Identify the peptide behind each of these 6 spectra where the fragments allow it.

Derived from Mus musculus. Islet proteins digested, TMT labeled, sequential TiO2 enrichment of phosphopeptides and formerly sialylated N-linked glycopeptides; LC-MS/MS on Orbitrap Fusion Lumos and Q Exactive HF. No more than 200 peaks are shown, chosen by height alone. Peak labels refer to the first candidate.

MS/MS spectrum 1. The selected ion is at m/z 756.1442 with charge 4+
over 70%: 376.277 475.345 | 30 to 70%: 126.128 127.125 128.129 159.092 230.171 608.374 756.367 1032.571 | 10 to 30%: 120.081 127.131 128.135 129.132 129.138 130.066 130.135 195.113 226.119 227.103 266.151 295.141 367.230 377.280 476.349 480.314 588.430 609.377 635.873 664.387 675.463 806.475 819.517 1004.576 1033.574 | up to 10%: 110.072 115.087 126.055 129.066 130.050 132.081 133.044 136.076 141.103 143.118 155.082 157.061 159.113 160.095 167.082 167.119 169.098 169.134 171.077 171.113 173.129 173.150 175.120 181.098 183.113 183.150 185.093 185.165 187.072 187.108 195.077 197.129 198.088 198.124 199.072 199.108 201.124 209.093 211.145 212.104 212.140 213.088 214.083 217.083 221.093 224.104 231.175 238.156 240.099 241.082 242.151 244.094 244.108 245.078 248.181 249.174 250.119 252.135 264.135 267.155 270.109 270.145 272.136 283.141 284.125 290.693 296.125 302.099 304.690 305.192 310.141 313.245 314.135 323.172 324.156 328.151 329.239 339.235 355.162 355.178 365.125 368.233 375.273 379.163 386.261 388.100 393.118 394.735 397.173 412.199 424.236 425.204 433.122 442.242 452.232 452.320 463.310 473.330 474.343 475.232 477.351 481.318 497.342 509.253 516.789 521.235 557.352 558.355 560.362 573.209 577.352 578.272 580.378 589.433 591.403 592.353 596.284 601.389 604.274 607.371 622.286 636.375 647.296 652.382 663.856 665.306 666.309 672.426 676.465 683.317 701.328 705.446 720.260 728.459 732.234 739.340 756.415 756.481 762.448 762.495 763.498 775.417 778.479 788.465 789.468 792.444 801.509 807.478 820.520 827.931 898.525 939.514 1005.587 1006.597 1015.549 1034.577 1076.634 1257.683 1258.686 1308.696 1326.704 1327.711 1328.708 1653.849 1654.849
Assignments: 376.277 -> y1, 475.345 -> y2, 588.430 -> y3, 675.463 -> y4, 762.495 -> y5, 819.517 -> y6, 1076.634 -> y8, 635.873 -> y10++, 367.230 -> b1, 480.314 -> b2, 608.374 -> b3, 304.690 -> b3++, 806.475 -> b5, 1032.571 -> b7, 516.789 -> b7++, 1257.683 -> b9, 801.509 -> y6-H2O, 788.465 -> b5-H2O, 394.735 -> b5-H2O++, 1015.549 -> b7-NH3, 1326.704 -> b10-H3PO4, 663.856 -> b10-H3PO4++, 1653.849 -> b13-H3PO4, 339.235 -> a1, 452.320 -> a2, 580.378 -> a3, 778.479 -> a5, 1004.576 -> a7, 141.103 -> internal PA-CO, 167.119 -> internal PP-CO, 169.098 -> internal PA, 171.113 -> internal PT-CO, 173.129 -> internal SI-CO, 181.098 -> internal PT-H2O, 183.113 -> internal SI-H2O, 195.113 -> internal PP, 198.124 -> internal QP-CO, 199.108 -> internal PT, 201.124 -> internal SI, 209.093 -> internal PE-H2O, 226.119 -> internal QP, 227.103 -> internal PE, 242.151 -> internal LQ, 244.108 -> internal WG, 266.151 -> internal PPA, 310.141 -> internal TPE-H2O, 324.156 -> internal PEP, 328.151 -> internal TPE, 355.162 -> internal EPQ, 355.178 -> internal PAW, 393.118 -> internal PQS[+79.9663], 412.199 -> internal PAWG, 425.204 -> internal PTPE, 452.232 -> internal PPAW, 509.253 -> internal PPAWG, 596.284 -> internal PPAWGS, 720.260 -> internal PQS[+79.9663]PTE, 110.072 -> H immonium, 159.092 -> W immonium, 230.171 -> tag ion, 126.128 -> reporter ion, 127.125 -> reporter ion, 127.131 -> reporter ion, 128.129 -> reporter ion, 128.135 -> reporter ion, 129.132 -> reporter ion, 129.138 -> reporter ion, 130.135 -> reporter ion, 160.095 -> W immonium isotope, 231.175 -> tag ion isotope, 267.155 -> internal PPA isotope, 305.192 -> b3++ isotope, 368.233 -> b1 isotope, 377.280 -> y1 isotope, 476.349 -> y2 isotope, 477.351 -> y2 2nd isotope, 481.318 -> b2 isotope, 589.433 -> y3 isotope, 609.377 -> b3 isotope, 636.375 -> y10++ isotope, 676.465 -> y4 isotope, 763.498 -> y5 isotope, 789.468 -> b5-H2O isotope, 807.478 -> b5 isotope, 820.520 -> y6 isotope, 1005.587 -> a7 isotope, 1006.597 -> a7 2nd isotope, 1033.574 -> b7 isotope, 1034.577 -> b7 2nd isotope, 1258.686 -> b9 isotope, 1327.711 -> b10-H3PO4 isotope, 1328.708 -> b10-H3PO4 2nd isotope, 1654.849 -> b13-H3PO4 isotope
Leading candidate: [+229.1629]-HLQPTPEPQS[+79.9663]PTEPPAWGSSIVK[+229.1629]
Confidence: 0.98
Share of listed intensity explained: 71% | Measured neutral mass: 3020.548 Da | Stretches of unproven order: P4-T5, P6-E7, P8-Q9, S10-E13, A16-W17

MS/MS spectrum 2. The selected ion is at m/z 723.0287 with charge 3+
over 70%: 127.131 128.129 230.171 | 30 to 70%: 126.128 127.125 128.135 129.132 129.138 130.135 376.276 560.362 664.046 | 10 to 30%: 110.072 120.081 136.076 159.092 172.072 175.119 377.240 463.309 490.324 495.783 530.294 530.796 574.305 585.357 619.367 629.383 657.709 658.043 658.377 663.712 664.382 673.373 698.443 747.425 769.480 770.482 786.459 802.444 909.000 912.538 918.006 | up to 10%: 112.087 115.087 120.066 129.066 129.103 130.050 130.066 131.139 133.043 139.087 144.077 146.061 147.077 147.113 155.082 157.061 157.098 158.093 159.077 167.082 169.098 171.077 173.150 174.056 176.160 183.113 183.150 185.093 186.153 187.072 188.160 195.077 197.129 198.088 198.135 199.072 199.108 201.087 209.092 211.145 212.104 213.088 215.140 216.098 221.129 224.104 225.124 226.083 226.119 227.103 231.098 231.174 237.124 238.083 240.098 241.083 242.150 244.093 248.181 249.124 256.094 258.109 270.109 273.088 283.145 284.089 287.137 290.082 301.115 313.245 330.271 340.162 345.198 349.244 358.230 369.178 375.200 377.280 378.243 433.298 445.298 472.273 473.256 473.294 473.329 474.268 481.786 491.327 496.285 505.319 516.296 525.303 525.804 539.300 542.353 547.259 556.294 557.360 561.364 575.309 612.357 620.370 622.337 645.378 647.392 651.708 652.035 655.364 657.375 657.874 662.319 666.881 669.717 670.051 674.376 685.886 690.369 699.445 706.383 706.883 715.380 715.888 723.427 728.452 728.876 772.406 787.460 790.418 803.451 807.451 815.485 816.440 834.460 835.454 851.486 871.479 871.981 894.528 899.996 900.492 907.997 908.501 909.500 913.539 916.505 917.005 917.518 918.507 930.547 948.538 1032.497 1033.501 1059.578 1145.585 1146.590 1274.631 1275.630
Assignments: 376.276 -> y1, 463.309 -> y2, 560.362 -> y3, 647.392 -> y4, 377.240 -> b1, 490.324 -> b2, 619.367 -> b3, 747.425 -> b4, 834.460 -> b5, 495.783 -> b6++, 445.298 -> y2-H2O, 542.353 -> y3-H2O, 629.383 -> y4-H2O, 728.452 -> y5-H2O, 815.485 -> y6-H3PO4, 912.538 -> y7-H3PO4, 816.440 -> b5-H2O, 1059.578 -> b7-H3PO4, 530.294 -> b7-H3PO4++, 662.319 -> b9-H3PO4++, 349.244 -> a1, 690.369 -> precursor-H3PO4+++, 112.087 -> R-NH3 immonium, 120.081 -> F immonium, 230.171 -> tag ion, 126.128 -> reporter ion, 127.125 -> reporter ion, 127.131 -> reporter ion, 128.129 -> reporter ion, 128.135 -> reporter ion, 129.132 -> reporter ion, 129.138 -> reporter ion, 130.135 -> reporter ion, 131.139 -> reporter ion, 231.174 -> tag ion isotope, 377.280 -> y1 isotope, 378.243 -> b1 isotope, 491.327 -> b2 isotope, 496.285 -> b6++ isotope, 530.796 -> b7-H3PO4++ isotope, 561.364 -> y3 isotope, 620.370 -> b3 isotope, 835.454 -> b5 isotope, 913.539 -> y7-H3PO4 isotope
Leading candidate: [+229.1629]-FLEQSRS[+79.9663]PS[+79.9663]VSPSK[+229.1629]
Confidence: 0.55
Next best: [+229.1629]-FLEQSRS[+79.9663]PSVS[+79.9663]PSK[+229.1629] (confidence 0.40)
Localization is not certain.
Measured neutral mass: 2166.064 Da

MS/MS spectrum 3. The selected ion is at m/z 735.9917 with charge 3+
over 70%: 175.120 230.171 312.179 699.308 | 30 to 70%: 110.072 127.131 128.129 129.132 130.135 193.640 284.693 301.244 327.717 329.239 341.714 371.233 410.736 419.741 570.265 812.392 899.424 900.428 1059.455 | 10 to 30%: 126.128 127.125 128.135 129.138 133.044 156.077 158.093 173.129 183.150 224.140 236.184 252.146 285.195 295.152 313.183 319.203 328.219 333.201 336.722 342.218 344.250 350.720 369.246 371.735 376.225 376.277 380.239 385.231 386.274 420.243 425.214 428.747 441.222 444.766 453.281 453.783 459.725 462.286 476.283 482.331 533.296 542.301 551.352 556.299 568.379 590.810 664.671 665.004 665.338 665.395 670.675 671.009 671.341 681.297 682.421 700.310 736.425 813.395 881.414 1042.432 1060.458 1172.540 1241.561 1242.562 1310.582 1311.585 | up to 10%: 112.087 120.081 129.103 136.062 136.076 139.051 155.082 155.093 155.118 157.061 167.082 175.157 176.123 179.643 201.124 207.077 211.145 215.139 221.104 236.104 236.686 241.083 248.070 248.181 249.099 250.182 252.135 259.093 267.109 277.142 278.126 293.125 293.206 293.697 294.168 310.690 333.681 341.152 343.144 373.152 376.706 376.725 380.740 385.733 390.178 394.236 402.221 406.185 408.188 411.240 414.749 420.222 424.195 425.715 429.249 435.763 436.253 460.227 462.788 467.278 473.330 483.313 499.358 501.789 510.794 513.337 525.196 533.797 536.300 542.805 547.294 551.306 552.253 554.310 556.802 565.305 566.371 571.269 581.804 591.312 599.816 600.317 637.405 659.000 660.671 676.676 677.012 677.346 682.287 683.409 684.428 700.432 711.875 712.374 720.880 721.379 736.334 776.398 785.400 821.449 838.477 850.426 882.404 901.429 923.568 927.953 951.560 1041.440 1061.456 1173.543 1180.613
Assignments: 175.120 -> y1, 312.179 -> y2, 441.222 -> y3, 570.265 -> y4, 699.308 -> y5, 812.392 -> y6, 899.424 -> y7, 1059.455 -> y8, 1172.540 -> y9, 386.274 -> b1, 193.640 -> b1++, 499.358 -> b2, 250.182 -> b2++, 333.681 -> b3++, 158.093 -> y1-NH3, 294.168 -> y2-H2O, 295.152 -> y2-NH3, 424.195 -> y3-NH3, 552.253 -> y4-H2O, 681.297 -> y5-H2O, 682.287 -> y5-NH3, 341.152 -> y5-H2O++, 881.414 -> y7-H2O, 882.404 -> y7-NH3, 1041.440 -> y8-H2O, 1042.432 -> y8-NH3, 1241.561 -> y10-H3PO4, 482.331 -> b2-NH3, 568.379 -> b3-H3PO4, 284.693 -> b3-H3PO4++, 682.421 -> b4-H3PO4, 341.714 -> b4-H3PO4++, 385.231 -> b5-H3PO4++, 425.214 -> b5-H2O++, 173.129 -> internal SI-CO, 201.124 -> internal SI, 241.083 -> internal EE-H2O, 248.070 -> internal C[+57.0215]S, 249.099 -> internal EH-H2O, 259.093 -> internal EE, 267.109 -> internal EH, 525.196 -> internal EEEH, 110.072 -> H immonium, 112.087 -> R-NH3 immonium, 133.044 -> C(cam) immonium, 230.171 -> tag ion, 126.128 -> reporter ion, 127.125 -> reporter ion, 127.131 -> reporter ion, 128.129 -> reporter ion, 128.135 -> reporter ion, 129.132 -> reporter ion, 129.138 -> reporter ion, 130.135 -> reporter ion, 176.123 -> y1 isotope, 285.195 -> b3-H3PO4++ isotope, 313.183 -> y2 isotope, 342.218 -> b4-H3PO4++ isotope, 385.733 -> b5-H3PO4++ isotope, 425.715 -> b5-H2O++ isotope, 571.269 -> y4 isotope, 700.310 -> y5 isotope, 813.395 -> y6 isotope, 900.428 -> y7 isotope, 901.429 -> y7 2nd isotope, 1060.458 -> y8 isotope, 1061.456 -> y8 2nd isotope, 1173.543 -> y9 isotope, 1242.562 -> y10-H3PO4 isotope
Leading candidate: [+229.1629]-RLS[+79.9663]NSS[+79.9663]LC[+57.0215]SIEEEHR
Confidence: 0.65
Next best: [+229.1629]-RLS[+79.9663]NS[+79.9663]SLC[+57.0215]SIEEEHR (confidence 0.20); [+229.1629]-RLSNS[+79.9663]S[+79.9663]LC[+57.0215]SIEEEHR (confidence 0.10)
Localization is not certain.
Measured neutral mass: 2204.953 Da

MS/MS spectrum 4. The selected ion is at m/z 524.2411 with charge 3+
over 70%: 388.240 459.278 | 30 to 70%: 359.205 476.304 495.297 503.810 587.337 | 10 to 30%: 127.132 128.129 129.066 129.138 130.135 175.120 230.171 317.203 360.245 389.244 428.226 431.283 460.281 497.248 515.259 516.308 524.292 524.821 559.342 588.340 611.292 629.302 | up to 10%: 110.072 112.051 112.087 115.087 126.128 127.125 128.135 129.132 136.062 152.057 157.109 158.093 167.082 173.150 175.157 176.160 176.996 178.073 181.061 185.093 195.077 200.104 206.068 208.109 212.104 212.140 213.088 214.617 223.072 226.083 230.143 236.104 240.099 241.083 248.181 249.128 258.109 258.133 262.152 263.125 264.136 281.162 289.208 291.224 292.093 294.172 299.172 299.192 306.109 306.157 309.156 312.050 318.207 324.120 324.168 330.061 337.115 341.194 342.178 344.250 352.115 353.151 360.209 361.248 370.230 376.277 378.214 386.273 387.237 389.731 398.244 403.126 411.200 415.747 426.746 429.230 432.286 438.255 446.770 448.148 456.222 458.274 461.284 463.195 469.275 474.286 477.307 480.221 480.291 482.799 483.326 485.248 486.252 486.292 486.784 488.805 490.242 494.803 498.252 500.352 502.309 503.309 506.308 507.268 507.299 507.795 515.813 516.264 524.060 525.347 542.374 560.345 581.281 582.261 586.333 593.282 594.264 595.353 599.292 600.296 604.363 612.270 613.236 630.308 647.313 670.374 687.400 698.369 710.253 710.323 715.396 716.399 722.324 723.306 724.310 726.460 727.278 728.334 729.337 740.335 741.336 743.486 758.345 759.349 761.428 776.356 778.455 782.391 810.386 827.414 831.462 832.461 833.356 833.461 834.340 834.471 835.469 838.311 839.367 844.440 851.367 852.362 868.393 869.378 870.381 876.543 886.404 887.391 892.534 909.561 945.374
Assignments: 175.120 -> y1, 262.152 -> y2, 359.205 -> y3, 613.236 -> y5, 727.278 -> y6, 317.203 -> b1, 388.240 -> b2, 459.278 -> b3, 587.337 -> b4, 715.396 -> b5, 844.440 -> b6, 157.109 -> y1-H2O, 158.093 -> y1-NH3, 341.194 -> y3-H2O, 342.178 -> y3-NH3, 428.226 -> y4-H3PO4, 214.617 -> y4-H3PO4++, 515.259 -> y5-H3PO4, 258.133 -> y5-H3PO4++, 629.302 -> y6-H3PO4, 710.253 -> y6-NH3, 758.345 -> y7-H3PO4, 838.311 -> y7-H2O, 886.404 -> y8-H3PO4, 370.230 -> b2-H2O, 698.369 -> b5-NH3, 827.414 -> b6-NH3, 289.208 -> a1, 360.245 -> a2, 431.283 -> a3, 559.342 -> a4, 687.400 -> a5, 167.082 -> internal PS-H2O, 185.093 -> internal PS, 200.104 -> internal AQ, 240.099 -> internal QE-H2O, 258.109 -> internal QE, 112.087 -> R-NH3 immonium, 230.171 -> tag ion, 126.128 -> reporter ion, 127.125 -> reporter ion, 127.132 -> reporter ion, 128.129 -> reporter ion, 128.135 -> reporter ion, 129.132 -> reporter ion, 129.138 -> reporter ion, 130.135 -> reporter ion, 318.207 -> b1 isotope, 360.209 -> y3 isotope, 361.248 -> a2 isotope, 389.244 -> b2 isotope, 429.230 -> y4-H3PO4 isotope, 432.286 -> a3 isotope, 460.281 -> b3 isotope, 461.284 -> b3 2nd isotope, 516.264 -> y5-H3PO4 isotope, 560.345 -> a4 isotope, 588.340 -> b4 isotope, 630.308 -> y6-H3PO4 isotope, 716.399 -> b5 isotope, 759.349 -> y7-H3PO4 isotope
Leading candidate: [+229.1629]-SAAQQENSS[+79.9663]PSR
Confidence: 0.95
Next best: [+229.1629]-SAAQQENS[+79.9663]SPSR (confidence 0.05)
Localization is not certain.
Share of listed intensity explained: 52% | Measured neutral mass: 1569.701 Da | Stretches of unproven order: S8-S9

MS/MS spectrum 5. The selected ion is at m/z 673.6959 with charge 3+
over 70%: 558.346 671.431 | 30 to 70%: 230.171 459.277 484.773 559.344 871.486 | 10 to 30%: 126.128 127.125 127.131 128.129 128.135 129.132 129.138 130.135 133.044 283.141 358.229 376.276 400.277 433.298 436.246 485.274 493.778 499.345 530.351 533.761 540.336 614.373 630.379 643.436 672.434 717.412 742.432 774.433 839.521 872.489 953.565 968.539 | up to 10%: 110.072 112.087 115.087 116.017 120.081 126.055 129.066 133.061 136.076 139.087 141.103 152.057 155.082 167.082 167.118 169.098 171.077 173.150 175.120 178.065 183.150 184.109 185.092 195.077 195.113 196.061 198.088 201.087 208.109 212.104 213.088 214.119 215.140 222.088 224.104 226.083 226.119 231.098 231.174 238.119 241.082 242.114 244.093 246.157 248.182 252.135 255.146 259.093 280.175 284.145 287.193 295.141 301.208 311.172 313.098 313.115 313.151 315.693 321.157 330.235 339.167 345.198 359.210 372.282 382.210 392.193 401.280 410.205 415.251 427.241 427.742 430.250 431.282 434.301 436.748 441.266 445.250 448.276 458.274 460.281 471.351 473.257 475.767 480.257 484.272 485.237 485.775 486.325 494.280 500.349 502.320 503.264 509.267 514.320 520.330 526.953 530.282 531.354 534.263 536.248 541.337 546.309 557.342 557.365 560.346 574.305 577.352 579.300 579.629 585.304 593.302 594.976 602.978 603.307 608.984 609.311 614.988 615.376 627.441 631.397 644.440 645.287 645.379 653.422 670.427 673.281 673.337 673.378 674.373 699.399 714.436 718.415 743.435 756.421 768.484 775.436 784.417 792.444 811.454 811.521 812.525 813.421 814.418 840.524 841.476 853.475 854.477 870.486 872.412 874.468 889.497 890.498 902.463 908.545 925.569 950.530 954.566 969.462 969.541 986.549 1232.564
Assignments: 376.276 -> y1, 433.298 -> y2, 872.412 -> y7, 969.462 -> y8, 485.237 -> y8++, 533.761 -> y9++, 287.193 -> b1, 358.229 -> b2, 459.277 -> b3, 558.346 -> b4, 671.431 -> b5, 768.484 -> b6, 839.521 -> b7, 953.565 -> b8, 502.320 -> y3-H3PO4, 280.175 -> y4-H3PO4++, 630.379 -> y5-H3PO4, 315.693 -> y5-H3PO4++, 717.412 -> y6-H3PO4, 359.210 -> y6-H3PO4++, 774.433 -> y7-H3PO4, 871.486 -> y8-H3PO4, 436.246 -> y8-H3PO4++, 968.539 -> y9-H3PO4, 484.773 -> y9-H3PO4++, 441.266 -> b3-H2O, 540.336 -> b4-H2O, 653.422 -> b5-H2O, 330.235 -> a2, 431.282 -> a3, 530.351 -> a4, 643.436 -> a5, 811.521 -> a7, 925.569 -> a8, 129.066 -> internal AG, 141.103 -> internal PA-CO, 155.082 -> internal PG, 167.118 -> internal PP-CO, 169.098 -> internal PA, 184.109 -> internal NP-CO, 195.113 -> internal PP, 212.104 -> internal NP, 224.104 -> internal PGS-H2O, 242.114 -> internal PGS, 252.135 -> internal PPG, 283.141 -> internal PAN, 313.151 -> internal PGSA, 339.167 -> internal PPGS, 410.205 -> internal PPGSA, 534.263 -> internal PANPPG, 230.171 -> tag ion, 126.128 -> reporter ion, 127.125 -> reporter ion, 127.131 -> reporter ion, 128.129 -> reporter ion, 128.135 -> reporter ion, 129.132 -> reporter ion, 129.138 -> reporter ion, 130.135 -> reporter ion, 231.174 -> tag ion isotope, 284.145 -> internal PAN isotope, 434.301 -> y2 isotope, 436.748 -> y8-H3PO4++ isotope, 460.281 -> b3 isotope, 485.274 -> y9-H3PO4++ isotope, 485.775 -> y9-H3PO4++ 2nd isotope, 531.354 -> a4 isotope, 541.337 -> b4-H2O isotope, 559.344 -> b4 isotope, 560.346 -> b4 2nd isotope, 644.440 -> a5 isotope, 672.434 -> b5 isotope, 718.415 -> y6-H3PO4 isotope, 775.436 -> y7-H3PO4 isotope, 812.525 -> a7 isotope, 840.524 -> b7 isotope, 872.489 -> y8-H3PO4 isotope, 954.566 -> b8 isotope, 969.541 -> y9-H3PO4 isotope
Leading candidate: [+229.1629]-GATVLPANPPGSAGS[+79.9663]GK[+229.1629]
Confidence: 0.80
Next best: [+229.1629]-GATVLPANPPGS[+79.9663]AGSGK[+229.1629] (confidence 0.20)
Localization is not certain.
Measured neutral mass: 2018.066 Da

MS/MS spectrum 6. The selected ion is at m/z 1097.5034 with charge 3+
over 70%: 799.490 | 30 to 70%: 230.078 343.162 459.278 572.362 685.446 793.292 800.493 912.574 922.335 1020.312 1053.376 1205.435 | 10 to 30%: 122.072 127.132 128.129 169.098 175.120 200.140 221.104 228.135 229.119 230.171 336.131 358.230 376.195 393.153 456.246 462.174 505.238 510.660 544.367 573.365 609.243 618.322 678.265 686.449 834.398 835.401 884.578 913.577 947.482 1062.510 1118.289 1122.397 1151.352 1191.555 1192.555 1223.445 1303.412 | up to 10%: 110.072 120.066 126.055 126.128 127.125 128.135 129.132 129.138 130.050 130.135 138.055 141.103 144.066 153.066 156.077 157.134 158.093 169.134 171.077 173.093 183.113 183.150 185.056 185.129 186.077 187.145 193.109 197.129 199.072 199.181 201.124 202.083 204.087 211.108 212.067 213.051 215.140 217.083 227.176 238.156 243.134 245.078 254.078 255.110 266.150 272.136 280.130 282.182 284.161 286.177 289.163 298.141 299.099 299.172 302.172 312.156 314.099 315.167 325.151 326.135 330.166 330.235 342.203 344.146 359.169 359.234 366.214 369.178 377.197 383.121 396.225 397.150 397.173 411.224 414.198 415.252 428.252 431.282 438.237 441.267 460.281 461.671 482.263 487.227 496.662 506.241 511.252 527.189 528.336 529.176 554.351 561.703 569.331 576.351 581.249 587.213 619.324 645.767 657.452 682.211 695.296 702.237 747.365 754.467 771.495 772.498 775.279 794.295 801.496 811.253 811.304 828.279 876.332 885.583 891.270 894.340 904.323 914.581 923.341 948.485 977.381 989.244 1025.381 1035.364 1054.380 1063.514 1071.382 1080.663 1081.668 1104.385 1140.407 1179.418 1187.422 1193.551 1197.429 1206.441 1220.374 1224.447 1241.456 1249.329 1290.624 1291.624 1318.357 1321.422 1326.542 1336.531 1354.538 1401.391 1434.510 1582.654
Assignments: 175.120 -> y1, 289.163 -> y2, 376.195 -> y3, 505.238 -> y4, 618.322 -> y5, 747.365 -> y6, 834.398 -> y7, 947.482 -> y8, 1062.510 -> y9, 1191.555 -> y10, 1290.624 -> y11, 358.230 -> b1, 459.278 -> b2, 572.362 -> b3, 685.446 -> b4, 799.490 -> b5, 912.574 -> b6, 1080.663 -> b8, 158.093 -> y1-NH3, 272.136 -> y2-NH3, 359.169 -> y3-NH3, 487.227 -> y4-H2O, 441.267 -> b2-H2O, 554.351 -> b3-H2O, 330.235 -> a1, 431.282 -> a2, 544.367 -> a3, 657.452 -> a4, 771.495 -> a5, 884.578 -> a6, 282.182 -> internal IPA, 299.172 -> internal ALN, 312.156 -> internal ISE-H2O, 326.135 -> internal VED-H2O, 330.166 -> internal ISE, 343.162 -> internal LND, 344.146 -> internal VED, 396.225 -> internal NIPA, 414.198 -> internal ALND, 511.252 -> internal PALND, 230.171 -> tag ion, 126.128 -> reporter ion, 127.125 -> reporter ion, 127.132 -> reporter ion, 128.129 -> reporter ion, 128.135 -> reporter ion, 129.132 -> reporter ion, 129.138 -> reporter ion, 130.135 -> reporter ion, 359.234 -> b1 isotope, 377.197 -> y3 isotope, 460.281 -> b2 isotope, 506.241 -> y4 isotope, 573.365 -> b3 isotope, 619.324 -> y5 isotope, 686.449 -> b4 isotope, 772.498 -> a5 isotope, 800.493 -> b5 isotope, 801.496 -> b5 2nd isotope, 835.401 -> y7 isotope, 885.583 -> a6 isotope, 913.577 -> b6 isotope, 914.581 -> b6 2nd isotope, 948.485 -> y8 isotope, 1063.514 -> y9 isotope, 1081.668 -> b8 isotope, 1192.555 -> y10 isotope, 1193.551 -> y10 2nd isotope, 1291.624 -> y11 isotope
Leading candidate: [+229.1629]-QTLINIPALNDS[+79.9663]DS[+79.9663]EVEDISEIESNR
Confidence: 0.99
Share of listed intensity explained: 45% | Measured neutral mass: 3289.488 Da | Stretches of unproven order: P7-A8, L9-E15